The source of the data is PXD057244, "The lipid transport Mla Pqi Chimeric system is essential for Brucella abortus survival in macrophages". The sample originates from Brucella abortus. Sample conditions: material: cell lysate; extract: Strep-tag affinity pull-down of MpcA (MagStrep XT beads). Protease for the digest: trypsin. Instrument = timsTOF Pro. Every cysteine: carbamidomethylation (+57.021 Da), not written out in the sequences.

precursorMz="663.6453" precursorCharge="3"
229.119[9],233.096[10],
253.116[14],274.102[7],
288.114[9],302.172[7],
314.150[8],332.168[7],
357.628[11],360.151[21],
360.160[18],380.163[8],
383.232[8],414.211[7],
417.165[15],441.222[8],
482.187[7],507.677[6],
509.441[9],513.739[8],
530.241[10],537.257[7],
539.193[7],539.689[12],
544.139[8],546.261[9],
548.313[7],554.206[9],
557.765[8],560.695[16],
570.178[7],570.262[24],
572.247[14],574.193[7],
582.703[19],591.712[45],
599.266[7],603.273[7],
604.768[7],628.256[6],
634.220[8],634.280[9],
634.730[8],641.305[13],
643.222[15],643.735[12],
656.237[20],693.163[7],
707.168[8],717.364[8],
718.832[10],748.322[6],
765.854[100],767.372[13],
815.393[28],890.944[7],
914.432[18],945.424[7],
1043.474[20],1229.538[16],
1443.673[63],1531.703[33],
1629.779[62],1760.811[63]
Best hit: VEMVSITDAESSVAEHER, 99%
Mods: none
Chemical formula: C81H133N23O33S
Calculated mass: 1987.9157 Da
Error: -0.8 ppm
Matched intensity: 51%
Bonds covered: 13 of 17
Observed mass: 1987.914 Da
Order taken from the database: I6-T7, S12-V13, H16-R18
Peaks accounted for: y(3) +HER = 441.222 | y(4) +E = 570.262 | y(5) +A = 641.305 | y(7)^2 +SV = 414.211 | y(8) +S = 914.432 | y(9) +E = 1043.474 | y(10)^2 +A = 557.765 | y(11) +D = 1229.538 | y(13) +IT = 1443.673 | y(14)^2 +S = 765.854 | y(15) +V = 1629.779 | y(15)^2 = 815.393 | y(16) +M = 1760.811 | y(17)^2 +E = 945.424 | b(2) +VE = 229.119 | b(3) +M = 360.160 | b(5) +VS = 546.261 | a(3) = 332.168 | internal SIT = 302.172 | internal TDAE = 417.165